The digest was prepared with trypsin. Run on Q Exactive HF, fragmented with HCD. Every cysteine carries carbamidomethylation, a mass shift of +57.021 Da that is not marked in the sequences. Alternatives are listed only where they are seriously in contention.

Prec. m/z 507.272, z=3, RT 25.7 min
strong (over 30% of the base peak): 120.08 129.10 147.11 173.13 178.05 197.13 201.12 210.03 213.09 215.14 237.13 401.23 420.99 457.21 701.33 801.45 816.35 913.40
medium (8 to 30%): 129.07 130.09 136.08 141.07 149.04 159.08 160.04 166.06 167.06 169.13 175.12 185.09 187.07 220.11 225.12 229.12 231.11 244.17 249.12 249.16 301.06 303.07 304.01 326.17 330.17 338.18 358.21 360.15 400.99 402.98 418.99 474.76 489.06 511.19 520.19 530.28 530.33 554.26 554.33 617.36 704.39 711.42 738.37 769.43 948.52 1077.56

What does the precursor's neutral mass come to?
Evaluating 3 × (m/z − 1.00728) gives 1518.794 Da.

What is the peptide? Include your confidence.
EITVEFPSSPGTKK, probability 99%

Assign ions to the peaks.
120.08 -> F immonium | 129.10 -> y1-H2O | 130.09 -> y1-NH3 | 147.11 -> y1 | 215.14 -> a2 | 225.12 -> b2-H2O | 326.17 -> b3-H2O | 330.17 -> internal TVE | 401.23 -> y8²⁺ | 474.76 -> y9²⁺ | 530.28 -> y10-H2O²⁺ | 530.33 -> y5 | 617.36 -> y6 | 704.39 -> y7 | 801.45 -> y8 | 948.52 -> y9 | 1077.56 -> y10
Probably co-isolated: VPDFSEYR (2+, m/z 506.74): 175.12 -> y1 | 197.13 -> b2 | 338.18 -> y2 | 554.26 -> y4 | 701.33 -> y5 | 816.35 -> y6 | 913.40 -> y7